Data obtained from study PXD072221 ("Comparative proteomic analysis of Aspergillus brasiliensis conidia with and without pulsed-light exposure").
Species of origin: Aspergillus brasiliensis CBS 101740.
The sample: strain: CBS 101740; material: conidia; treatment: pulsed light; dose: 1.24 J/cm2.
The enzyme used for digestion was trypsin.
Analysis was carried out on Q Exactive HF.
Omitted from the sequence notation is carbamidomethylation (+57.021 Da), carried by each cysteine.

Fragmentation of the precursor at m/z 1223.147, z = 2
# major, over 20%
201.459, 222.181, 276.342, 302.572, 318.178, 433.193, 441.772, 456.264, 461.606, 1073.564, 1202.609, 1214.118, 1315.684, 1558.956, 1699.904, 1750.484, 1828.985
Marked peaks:
318.178 → y3
1073.564 → b9
1202.609 → b10
1315.684 → b11
1699.904 → b15
1828.985 → b16
Best hit: LADLFERDLEILASIEALDNGK (strong, 90%)
Modifications: none
Molecular formula: C108H177N27O37
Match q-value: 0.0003
Protein match: Aldehyde dehydrogenase (ASPBRDRAFT_194438, A0A1L9UPC5)
Measured neutral mass: 2444.279 Da
Residues the ladder does not order: L1-L9, L12-I15, A17-D19, N20-K22